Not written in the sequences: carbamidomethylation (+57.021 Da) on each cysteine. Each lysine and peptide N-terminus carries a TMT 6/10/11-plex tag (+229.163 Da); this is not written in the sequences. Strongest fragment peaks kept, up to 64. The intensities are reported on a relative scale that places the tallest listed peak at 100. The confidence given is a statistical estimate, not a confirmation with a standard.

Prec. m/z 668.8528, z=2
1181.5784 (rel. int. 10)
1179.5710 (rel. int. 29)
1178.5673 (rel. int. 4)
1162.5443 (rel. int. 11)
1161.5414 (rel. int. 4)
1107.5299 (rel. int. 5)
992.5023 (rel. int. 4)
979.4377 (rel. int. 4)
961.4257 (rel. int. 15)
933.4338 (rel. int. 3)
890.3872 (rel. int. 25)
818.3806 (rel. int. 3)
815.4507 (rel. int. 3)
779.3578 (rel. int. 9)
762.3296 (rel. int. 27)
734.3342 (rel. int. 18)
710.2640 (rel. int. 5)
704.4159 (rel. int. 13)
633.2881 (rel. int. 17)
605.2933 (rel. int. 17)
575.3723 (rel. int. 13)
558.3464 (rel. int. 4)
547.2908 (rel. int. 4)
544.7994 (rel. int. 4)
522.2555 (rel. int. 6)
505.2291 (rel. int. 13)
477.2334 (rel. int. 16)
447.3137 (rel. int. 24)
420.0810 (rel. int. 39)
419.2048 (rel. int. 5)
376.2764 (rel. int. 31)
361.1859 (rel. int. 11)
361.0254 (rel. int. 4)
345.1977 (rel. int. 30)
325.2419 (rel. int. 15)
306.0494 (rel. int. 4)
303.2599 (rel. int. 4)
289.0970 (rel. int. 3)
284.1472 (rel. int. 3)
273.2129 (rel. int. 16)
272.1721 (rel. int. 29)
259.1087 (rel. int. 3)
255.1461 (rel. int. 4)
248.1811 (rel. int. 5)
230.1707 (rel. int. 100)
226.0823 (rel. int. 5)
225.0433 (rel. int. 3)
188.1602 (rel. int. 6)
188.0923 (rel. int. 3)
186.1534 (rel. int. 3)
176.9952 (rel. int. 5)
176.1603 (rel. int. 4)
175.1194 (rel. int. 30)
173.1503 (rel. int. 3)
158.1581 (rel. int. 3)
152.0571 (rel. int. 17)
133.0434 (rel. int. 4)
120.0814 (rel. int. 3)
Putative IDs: {"DCQEQAK": "firm, 99%"}
Modified residues: only the fixed ones
Calculated monoisotopic mass: 1335.6858 Da
Precursor error: +3.9 ppm
Intensity explained: 54%
Backbone bonds with an ion: 6 of 6
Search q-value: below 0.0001
Order not shown by the fragments: none
Matched peaks:
1181.5784 (rel. int. 10) [?]
1179.5710 (rel. int. 29) [?]
1178.5673 (rel. int. 4) [?]
1162.5443 (rel. int. 11) [?]
1161.5414 (rel. int. 4) [?]
1107.5299 (rel. int. 5) [?]
992.5023 (rel. int. 4) [y6]
979.4377 (rel. int. 4) [?]
961.4257 (rel. int. 15) [b6]
933.4338 (rel. int. 3) [a6]
890.3872 (rel. int. 25) [b5]
818.3806 (rel. int. 3) [?]
815.4507 (rel. int. 3) [y5-NH3]
779.3578 (rel. int. 9) [?]
762.3296 (rel. int. 27) [b4]
734.3342 (rel. int. 18) [a4]
710.2640 (rel. int. 5) [?]
704.4159 (rel. int. 13) [y4]
633.2881 (rel. int. 17) [b3]
605.2933 (rel. int. 17) [a3]
575.3723 (rel. int. 13) [y3]
558.3464 (rel. int. 4) [y3-NH3]
547.2908 (rel. int. 4) [?]
544.7994 (rel. int. 4) [?]
522.2555 (rel. int. 6) [?]
505.2291 (rel. int. 13) [b2]
477.2334 (rel. int. 16) [a2]
447.3137 (rel. int. 24) [y2]
420.0810 (rel. int. 39) [?]
419.2048 (rel. int. 5) [?]
376.2764 (rel. int. 31) [y1]
361.1859 (rel. int. 11) [?]
361.0254 (rel. int. 4) [?]
345.1977 (rel. int. 30) [b1]
325.2419 (rel. int. 15) [?]
306.0494 (rel. int. 4) [?]
303.2599 (rel. int. 4) [?]
289.0970 (rel. int. 3) [?]
284.1472 (rel. int. 3) [?]
273.2129 (rel. int. 16) [?]
272.1721 (rel. int. 29) [?]
259.1087 (rel. int. 3) [?]
255.1461 (rel. int. 4) [?]
248.1811 (rel. int. 5) [?]
230.1707 (rel. int. 100) [tag ion]
226.0823 (rel. int. 5) [?]
225.0433 (rel. int. 3) [?]
188.1602 (rel. int. 6) [?]
188.0923 (rel. int. 3) [?]
186.1534 (rel. int. 3) [?]
176.9952 (rel. int. 5) [?]
176.1603 (rel. int. 4) [?]
175.1194 (rel. int. 30) [?]
173.1503 (rel. int. 3) [?]
158.1581 (rel. int. 3) [?]
152.0571 (rel. int. 17) [?]
133.0434 (rel. int. 4) [Imm-C(cam)]
120.0814 (rel. int. 3) [?]

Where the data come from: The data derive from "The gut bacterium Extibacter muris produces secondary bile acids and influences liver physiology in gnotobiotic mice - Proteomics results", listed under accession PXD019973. The sample was taken from Mus musculus. Liver lysed in urea/CHAPS buffer, desalted, TMT-10-plex labelled; nano-UPLC (C18, 150 min gradient) on Q Exactive HF; search against mouse UniProt in ProteomeDiscoverer 2.2. Experimental condition: material: liver. Protease: trypsin. Analysis was carried out on Q Exactive HF.